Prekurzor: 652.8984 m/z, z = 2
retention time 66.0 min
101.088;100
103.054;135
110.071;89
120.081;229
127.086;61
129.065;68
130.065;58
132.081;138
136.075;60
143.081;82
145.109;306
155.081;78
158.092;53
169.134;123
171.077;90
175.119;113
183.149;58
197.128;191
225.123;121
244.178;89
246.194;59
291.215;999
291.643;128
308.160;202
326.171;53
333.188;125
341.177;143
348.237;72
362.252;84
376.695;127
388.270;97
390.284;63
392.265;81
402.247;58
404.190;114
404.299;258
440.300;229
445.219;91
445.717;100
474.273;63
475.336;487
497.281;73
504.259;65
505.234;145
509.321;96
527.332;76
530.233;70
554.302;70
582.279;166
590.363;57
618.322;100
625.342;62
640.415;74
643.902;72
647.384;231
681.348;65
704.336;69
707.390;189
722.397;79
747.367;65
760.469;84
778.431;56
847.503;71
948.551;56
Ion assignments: 291.215 -> y1; 475.336 -> y3; 145.109 -> tag ion; 404.299 -> y2; 647.384 -> y5; 440.300 -> b3-H2O; 244.178 -> b1; 760.469 -> y6; 527.332 -> b4-H2O; 640.415 -> b5-H2O; 643.902 -> precursor-H2O(2+); 847.503 -> y7; 590.363 -> y4; 948.551 -> y8
Likeliest peptide: [iTRAQ4plex]-VLTSLGDAIK[iTRAQ4plex]
How sure: 0.99
Mods: an iTRAQ 4-plex tag on the N-terminus and an iTRAQ 4-plex tag on K10
Molecular formula: C53[13C]6H105N13[15N]2O17
Theoretical neutral mass: 1303.7955 Da
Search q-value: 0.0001
Species: Homo sapiens
Precursor neutral mass: 1303.782 Da

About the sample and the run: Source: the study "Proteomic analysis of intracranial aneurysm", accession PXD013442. The sample derives from Homo sapiens. Sample conditions: material: brain vessel tissue; groups in itraq mix: control and three intracranial aneurysm subgroups (pooled). The digest was prepared with trypsin. Precursors were fragmented using HCD; instrument: LTQ Orbitrap.